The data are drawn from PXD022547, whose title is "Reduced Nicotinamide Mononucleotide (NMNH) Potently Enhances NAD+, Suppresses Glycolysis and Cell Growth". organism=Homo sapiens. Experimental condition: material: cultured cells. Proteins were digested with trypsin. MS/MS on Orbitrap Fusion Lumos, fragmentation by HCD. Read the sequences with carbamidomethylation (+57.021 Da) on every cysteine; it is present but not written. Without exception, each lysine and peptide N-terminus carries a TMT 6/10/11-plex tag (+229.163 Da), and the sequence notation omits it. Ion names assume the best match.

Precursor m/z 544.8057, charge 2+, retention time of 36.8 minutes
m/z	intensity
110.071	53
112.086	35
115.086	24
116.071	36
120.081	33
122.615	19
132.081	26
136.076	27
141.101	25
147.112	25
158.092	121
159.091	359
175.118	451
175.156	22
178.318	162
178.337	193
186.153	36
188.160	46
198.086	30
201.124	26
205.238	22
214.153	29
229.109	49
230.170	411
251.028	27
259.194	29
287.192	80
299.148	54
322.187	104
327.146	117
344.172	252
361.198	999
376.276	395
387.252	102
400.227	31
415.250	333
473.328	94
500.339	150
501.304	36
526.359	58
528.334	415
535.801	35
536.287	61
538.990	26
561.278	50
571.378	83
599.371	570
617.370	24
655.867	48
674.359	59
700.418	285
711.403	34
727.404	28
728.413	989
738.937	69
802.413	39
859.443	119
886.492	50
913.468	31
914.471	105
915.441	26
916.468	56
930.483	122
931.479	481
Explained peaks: 175.118 y1; 361.198 y2; 561.278 y4; 674.359 y5; 802.413 y6; 287.192 b1; 415.250 b2; 528.334 b3; 599.371 b4; 728.413 b5; 158.092 y1-NH3; 344.172 y2-NH3; 259.194 a1; 387.252 a2; 500.339 a3; 571.378 a4; 700.418 a5; 535.801 precursor-H2O²⁺; 536.287 precursor-NH3²⁺; 112.086 imm(R-NH3); 159.091 imm(W); 230.170 whole tag
Possible peptides:
  GQLAEWR, 99%
Mods: only the fixed ones; Formula: C46[13C]4H78N13[15N]O13; Calculated monoisotopic mass: 1087.5977 Da; Error: -0.8 ppm; Share of listed intensity explained: 66%; Protein match: Immunity-related GTPase family Q protein (IRGQ, Q8WZA9); Position in protein: 511-517